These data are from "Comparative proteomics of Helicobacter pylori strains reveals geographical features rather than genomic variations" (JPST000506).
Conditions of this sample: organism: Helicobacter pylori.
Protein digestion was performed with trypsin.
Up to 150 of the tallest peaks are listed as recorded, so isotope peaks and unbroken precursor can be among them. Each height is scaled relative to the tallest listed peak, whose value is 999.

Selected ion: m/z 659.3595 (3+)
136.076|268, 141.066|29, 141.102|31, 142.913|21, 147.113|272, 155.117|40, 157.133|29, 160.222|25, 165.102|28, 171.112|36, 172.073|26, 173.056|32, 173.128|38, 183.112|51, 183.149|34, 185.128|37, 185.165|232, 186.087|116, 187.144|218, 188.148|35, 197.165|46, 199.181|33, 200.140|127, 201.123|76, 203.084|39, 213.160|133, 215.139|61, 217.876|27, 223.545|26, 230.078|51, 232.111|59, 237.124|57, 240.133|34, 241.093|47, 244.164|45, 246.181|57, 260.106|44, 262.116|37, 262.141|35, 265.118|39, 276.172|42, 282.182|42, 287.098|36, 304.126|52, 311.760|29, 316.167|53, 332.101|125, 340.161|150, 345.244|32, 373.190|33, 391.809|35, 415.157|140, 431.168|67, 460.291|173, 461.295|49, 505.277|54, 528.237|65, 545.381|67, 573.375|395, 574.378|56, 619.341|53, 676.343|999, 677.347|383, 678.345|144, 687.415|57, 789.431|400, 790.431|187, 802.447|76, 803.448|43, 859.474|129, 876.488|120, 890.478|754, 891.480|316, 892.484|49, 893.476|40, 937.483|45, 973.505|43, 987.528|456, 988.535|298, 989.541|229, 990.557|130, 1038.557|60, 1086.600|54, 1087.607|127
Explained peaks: 147.113 is y1, 246.181 is y2, 345.244 is y3, 173.128 is y3++, 505.277 is y4, 676.343 is y6, 789.431 is y7, 890.478 is y8, 276.172 is b2, 460.291 is b4, 573.375 is b5, 687.415 is b7, 802.447 is b8, 859.474 is b9, 987.528 is b10, 1086.600 is b11, 165.102 is b3-H2O++, 545.381 is a5, 988.535 is prec++, 157.133 is internal-AL-CO, 171.112 is internal-IG, 172.073 is internal-GN, 173.056 is internal-GD, 183.112 is internal-VT-H2O, 185.128 is internal-AL, 186.087 is internal-GQ, 187.144 is internal-TL-CO, 201.123 is internal-VT, 215.139 is internal-TL, 230.078 is internal-GGD, 232.111 is internal-C[+57.0215]V-CO, 260.106 is internal-C[+57.0215]V, 287.098 is internal-GGDG, 332.101 is internal-GNC[+57.0215], 431.168 is internal-GNC[+57.0215]V, 188.148 is internal-TL-CO iso1, 461.295 is b4 iso1, 574.378 is b5 iso1, 677.347 is y6 iso1, 678.345 is y6 iso2, 790.431 is y7 iso1, 803.448 is b8 iso1, 891.480 is y8 iso1, 892.484 is y8 iso2
Proposed peptides:
  KFALIGGDGQVTLGNC[+57.0215]VVK 99%
Calculated mass: 1975.0561 Da; Precursor mass error: +0.3 ppm; Organism: Helicobacter pylori; Neutral mass: 1975.057 Da; Order not shown by the fragments: K1-F2, A3-L4, G14-N15